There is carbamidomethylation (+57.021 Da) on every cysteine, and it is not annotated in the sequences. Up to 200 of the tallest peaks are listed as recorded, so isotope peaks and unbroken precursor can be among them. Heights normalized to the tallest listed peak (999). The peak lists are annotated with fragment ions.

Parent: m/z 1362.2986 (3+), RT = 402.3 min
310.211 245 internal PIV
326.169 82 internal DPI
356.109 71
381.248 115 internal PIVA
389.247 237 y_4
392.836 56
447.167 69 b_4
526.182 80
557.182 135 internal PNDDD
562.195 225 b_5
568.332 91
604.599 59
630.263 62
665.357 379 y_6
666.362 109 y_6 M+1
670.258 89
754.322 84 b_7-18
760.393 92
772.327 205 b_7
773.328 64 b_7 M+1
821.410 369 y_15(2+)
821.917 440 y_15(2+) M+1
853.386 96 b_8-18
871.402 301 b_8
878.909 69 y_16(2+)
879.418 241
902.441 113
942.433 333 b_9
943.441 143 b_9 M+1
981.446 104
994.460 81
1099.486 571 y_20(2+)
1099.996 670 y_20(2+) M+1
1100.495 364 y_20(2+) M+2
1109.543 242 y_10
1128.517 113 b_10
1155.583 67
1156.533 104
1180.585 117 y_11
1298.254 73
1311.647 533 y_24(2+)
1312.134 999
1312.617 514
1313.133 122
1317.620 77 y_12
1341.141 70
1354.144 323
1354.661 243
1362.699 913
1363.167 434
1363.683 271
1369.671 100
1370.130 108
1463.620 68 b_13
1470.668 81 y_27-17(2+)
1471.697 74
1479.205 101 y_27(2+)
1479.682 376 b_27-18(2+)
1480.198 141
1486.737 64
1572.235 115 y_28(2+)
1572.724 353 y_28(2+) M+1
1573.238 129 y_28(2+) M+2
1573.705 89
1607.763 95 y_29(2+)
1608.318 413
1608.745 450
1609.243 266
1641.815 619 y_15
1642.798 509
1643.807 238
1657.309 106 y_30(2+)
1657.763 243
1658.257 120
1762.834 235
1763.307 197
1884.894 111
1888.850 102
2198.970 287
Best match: TSEEDPIVAWGYDPTLLPNDDDPNIHASEIDFEGGKK (0.90)
PTMs: none
Formula: C180H266N44O65
Monoisotopic mass: 4083.8862 Da
Mass error: -3.0 ppm
Cleavages seen: 15 of 36
From protein: Amidohydrolase 3 domain-containing protein (TRIADDRAFT_62053, B3SCP8)
Neutral mass: 4083.874 Da

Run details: The specimen is from Trichoplax sp. H2. Experimental condition: material: whole animals. The digest was prepared with trypsin. Spectra from Q Exactive, fragmentation method HCD.